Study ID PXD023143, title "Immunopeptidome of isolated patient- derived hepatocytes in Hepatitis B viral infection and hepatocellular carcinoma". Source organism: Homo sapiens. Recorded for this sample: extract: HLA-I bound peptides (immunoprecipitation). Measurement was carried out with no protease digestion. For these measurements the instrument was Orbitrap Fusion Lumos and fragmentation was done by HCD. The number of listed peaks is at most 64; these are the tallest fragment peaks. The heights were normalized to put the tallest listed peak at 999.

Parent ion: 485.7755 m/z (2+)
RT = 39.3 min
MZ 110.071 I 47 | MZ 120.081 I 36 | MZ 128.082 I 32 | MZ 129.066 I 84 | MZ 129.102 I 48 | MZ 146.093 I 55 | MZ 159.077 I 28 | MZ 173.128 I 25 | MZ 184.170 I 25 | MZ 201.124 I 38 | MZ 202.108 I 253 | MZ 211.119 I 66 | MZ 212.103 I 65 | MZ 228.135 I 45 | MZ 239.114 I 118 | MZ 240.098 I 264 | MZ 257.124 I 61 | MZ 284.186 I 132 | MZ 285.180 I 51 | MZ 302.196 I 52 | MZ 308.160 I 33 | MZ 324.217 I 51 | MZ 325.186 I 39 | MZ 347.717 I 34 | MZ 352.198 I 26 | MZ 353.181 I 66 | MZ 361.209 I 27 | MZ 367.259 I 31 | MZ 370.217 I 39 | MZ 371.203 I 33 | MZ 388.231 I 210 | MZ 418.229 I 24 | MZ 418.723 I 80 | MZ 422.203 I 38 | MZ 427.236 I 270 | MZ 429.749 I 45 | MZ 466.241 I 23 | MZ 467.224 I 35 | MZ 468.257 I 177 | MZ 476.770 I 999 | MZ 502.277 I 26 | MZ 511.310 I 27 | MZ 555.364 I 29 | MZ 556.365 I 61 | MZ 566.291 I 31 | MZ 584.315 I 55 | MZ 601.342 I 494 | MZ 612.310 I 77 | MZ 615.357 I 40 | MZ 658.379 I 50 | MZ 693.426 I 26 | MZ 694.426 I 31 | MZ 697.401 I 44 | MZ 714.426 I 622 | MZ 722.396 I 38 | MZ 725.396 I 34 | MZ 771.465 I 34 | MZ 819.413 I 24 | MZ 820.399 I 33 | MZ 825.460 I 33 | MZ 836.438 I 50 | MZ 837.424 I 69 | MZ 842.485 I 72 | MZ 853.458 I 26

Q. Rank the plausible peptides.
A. QQLNVRNV, probability 0.99

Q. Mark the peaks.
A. 228.135 internal LN, 239.114 b2-18, 240.098 b2-17, 257.124 b2, 352.198 b3-18, 353.181 b3-17, 361.209 b6-18^2, 370.217 b6^2, 371.203 y3-17, 388.231 y3, 418.229 b7-18^2, 418.723 b7-17^2, 427.236 b7^2, 466.241 b4-18, 467.224 b4-17, 476.770 prec-18^2, 566.291 b5-17, 584.315 y5-17, 601.342 y5, 697.401 y6-17, 714.426 y6, 722.396 b6-17, 825.460 y7-17, 836.438 b7-17, 842.485 y7, 853.458 b7

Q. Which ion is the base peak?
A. The peak at m/z 476.770 is the ion prec-18^2, which here means the whole peptide after loss of water.

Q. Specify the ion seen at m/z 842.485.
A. The m/z 842.485 peak is y7, meaning the last 7 residues (QLNVRNV), charge 1+.

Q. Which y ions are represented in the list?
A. y3, y5, y6 and y7.

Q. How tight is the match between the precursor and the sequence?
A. theoretical_mz=485.7751; error=+0.9 ppm.